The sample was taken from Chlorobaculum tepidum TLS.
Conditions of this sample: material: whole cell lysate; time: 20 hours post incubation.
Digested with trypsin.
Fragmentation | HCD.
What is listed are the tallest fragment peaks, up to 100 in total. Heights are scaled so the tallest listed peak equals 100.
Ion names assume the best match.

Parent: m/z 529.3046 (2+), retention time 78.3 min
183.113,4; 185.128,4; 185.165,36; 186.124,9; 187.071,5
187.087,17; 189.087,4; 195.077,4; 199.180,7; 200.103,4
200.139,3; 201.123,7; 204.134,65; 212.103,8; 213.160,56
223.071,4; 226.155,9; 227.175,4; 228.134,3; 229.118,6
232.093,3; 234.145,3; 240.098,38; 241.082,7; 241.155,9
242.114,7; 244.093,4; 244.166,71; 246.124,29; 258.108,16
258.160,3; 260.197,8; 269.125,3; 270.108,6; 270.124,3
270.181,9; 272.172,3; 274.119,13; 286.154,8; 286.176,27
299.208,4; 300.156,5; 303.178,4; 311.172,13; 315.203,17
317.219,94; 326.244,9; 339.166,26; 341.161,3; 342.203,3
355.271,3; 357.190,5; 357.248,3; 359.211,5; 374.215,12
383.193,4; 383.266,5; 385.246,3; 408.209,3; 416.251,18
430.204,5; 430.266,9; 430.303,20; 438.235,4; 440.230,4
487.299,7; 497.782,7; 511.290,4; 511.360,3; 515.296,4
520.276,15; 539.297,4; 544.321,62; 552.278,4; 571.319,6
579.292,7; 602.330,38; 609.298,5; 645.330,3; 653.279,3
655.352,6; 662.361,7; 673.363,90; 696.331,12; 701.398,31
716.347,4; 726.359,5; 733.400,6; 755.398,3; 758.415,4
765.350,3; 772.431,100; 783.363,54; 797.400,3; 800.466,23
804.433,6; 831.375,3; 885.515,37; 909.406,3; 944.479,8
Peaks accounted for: {"286.154": "y2-NH3", "286.176": "b3", "300.156": "internal EGI", "303.178": "y2", "342.203": "internal IVE", "357.190": "y3-NH3", "357.248": "a4", "374.215": "y3", "385.246": "b4", "487.299": "y4", "544.321": "y5", "655.352": "y6-H2O", "673.363": "y6", "755.398": "y7-NH3", "772.431": "y7", "885.515": "y8"}
Candidates, best first:
* TAIVEGIAQR	confident, 99%
PTMs: none
Chemical formula: C45H80N14O15
Cleavages seen: 7 of 9
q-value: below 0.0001
Source protein: Probable chaperone protein ClpB 2 (clpB2, Q8KA87)
Location: 216-225
Species: Chlorobaculum tepidum
Probably mixed in: EQVVWTAPK, charge 2, m/z 529.29; its peaks: y2 244.166, b2 258.108, y3 315.203, y4 416.251, y5 602.330, y6 701.398, y7 800.466